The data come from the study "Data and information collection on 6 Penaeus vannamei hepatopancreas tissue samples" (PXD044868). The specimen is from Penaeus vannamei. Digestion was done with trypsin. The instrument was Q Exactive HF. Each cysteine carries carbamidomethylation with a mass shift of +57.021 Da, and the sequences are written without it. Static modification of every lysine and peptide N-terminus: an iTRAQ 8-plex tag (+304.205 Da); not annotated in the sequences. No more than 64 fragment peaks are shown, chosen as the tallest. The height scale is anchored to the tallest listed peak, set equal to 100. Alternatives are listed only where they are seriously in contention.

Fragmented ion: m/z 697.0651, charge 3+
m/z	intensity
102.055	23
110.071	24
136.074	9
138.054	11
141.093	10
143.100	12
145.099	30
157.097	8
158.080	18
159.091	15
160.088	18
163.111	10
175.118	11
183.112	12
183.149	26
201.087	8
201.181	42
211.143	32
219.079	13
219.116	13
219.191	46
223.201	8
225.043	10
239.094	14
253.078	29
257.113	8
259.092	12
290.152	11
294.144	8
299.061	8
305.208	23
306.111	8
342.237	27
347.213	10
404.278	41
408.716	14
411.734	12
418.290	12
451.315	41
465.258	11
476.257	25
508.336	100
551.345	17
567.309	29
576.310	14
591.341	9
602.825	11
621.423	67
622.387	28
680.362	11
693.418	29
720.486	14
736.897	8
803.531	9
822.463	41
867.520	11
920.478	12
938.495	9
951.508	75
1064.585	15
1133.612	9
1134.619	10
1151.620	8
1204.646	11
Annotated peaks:
ion	m/z
imm. E	102.06
intact tag	305.21
internal SAM[+15.9949]	306.11
b1	404.28
y1	451.32
y2	508.34
b2	551.35
y3	621.42
b3	622.39
b4	693.42
y4	720.49
b5	822.46
y5	867.52
b6	951.51
b7	1064.59
b8-H2O	1133.61
b8-H2O isotope	1134.62
b8	1151.62
b9-H2O	1204.65
Ranking:
- VFAAEEISAM[+15.9949]VLGK: 99%
Modified residues: oxidation on M10
Theoretical neutral mass: 2088.1750 Da
Mass error: -0.7 ppm
Explained intensity: 45%
Bond coverage: 13 of 13
Measured neutral mass: 2088.173 Da